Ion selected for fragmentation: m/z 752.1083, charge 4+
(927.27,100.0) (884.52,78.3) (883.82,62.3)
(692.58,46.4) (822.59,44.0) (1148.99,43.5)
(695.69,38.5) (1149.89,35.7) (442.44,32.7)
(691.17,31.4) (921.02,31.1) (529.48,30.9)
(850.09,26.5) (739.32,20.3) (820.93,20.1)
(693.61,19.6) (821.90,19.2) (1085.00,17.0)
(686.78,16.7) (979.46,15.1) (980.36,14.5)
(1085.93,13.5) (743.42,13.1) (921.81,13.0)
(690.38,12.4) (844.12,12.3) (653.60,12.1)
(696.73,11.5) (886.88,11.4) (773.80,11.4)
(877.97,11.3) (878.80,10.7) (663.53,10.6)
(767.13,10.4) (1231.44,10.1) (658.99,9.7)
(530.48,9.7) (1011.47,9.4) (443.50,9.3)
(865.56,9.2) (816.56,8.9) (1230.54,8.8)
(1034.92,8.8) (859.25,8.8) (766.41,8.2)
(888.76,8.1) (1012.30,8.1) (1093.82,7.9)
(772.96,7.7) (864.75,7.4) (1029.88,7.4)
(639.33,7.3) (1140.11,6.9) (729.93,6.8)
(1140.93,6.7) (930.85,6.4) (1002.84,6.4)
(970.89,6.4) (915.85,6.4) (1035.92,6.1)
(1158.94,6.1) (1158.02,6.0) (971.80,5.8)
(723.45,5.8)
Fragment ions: y_23^3 at 883.82; y_6 at 692.58; y_4 at 442.44; y_5 at 529.48; y_6 iso1 at 693.61; b_6 at 690.38; b_13^2 at 773.80; y_5 iso1 at 530.48; y_4 iso1 at 443.50; b_19^2 at 1093.82; y_20^3 at 772.96; y_22^3 at 864.75; y_18^2 at 1029.88; y_16^2 at 930.85; y_20^2 at 1158.94
Possible sequences:
  EVEGQM[Oxidation]EEVVFDHLHATAFQYSPLGR | 0.99
Modifications: oxidation on M6
Elemental formula: C133H197N35O43S
Calculated mass: 3004.4025 Da
Error: +0.5 ppm
Order not shown by the fragments: E1-E3, Q5-M6, F11-H13, L14-F19, P23-R26

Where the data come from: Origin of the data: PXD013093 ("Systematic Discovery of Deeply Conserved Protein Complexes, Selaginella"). The sample originates from Selaginella moellendorffii. Experimental condition: run type: fraction series; material: green tissue; extract: native protein extract, size exclusion chromatography; fraction: SEC fraction 04. For digestion, trypsin was used. These spectra were measured on Orbitrap Fusion Lumos. Low-resolution MS/MS; allow 0.5 m/z on fragment masses.